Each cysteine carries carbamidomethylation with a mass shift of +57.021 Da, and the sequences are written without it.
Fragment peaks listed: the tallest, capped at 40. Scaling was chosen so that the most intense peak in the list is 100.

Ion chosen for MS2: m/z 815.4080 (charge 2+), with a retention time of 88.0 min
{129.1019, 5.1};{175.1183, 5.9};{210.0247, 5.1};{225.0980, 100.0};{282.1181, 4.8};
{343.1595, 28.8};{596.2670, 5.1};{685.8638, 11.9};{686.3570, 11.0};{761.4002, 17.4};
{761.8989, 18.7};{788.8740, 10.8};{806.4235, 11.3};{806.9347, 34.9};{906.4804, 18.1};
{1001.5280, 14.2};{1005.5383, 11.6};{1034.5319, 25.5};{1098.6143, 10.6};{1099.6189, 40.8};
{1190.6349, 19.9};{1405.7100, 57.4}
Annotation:
  175.1183 y1
  225.0980 b2
  282.1181 b3
  596.2670 b7
  906.4804 y8
  1034.5319 y9
  1190.6349 y11
  1405.7100 y14
Peptide call: SHGSAGVQGFQSAIQR 0.90
Mods: none
Elemental formula: C68H108N24O23
Precursor mass error: -0.3 ppm
Intensity explained: 50%
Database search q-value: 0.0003
Protein: Phosphate acyltransferase (plsX, Q88LL8)
Protein positions: 299-314
Order taken from the database: S1-H2, S4-A5, G6-V7, G9-Q15

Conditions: The analysed material came from Pseudomonas putida KT2440. Enzyme used for proteolysis: trypsin. MS used: LTQ Orbitrap XL.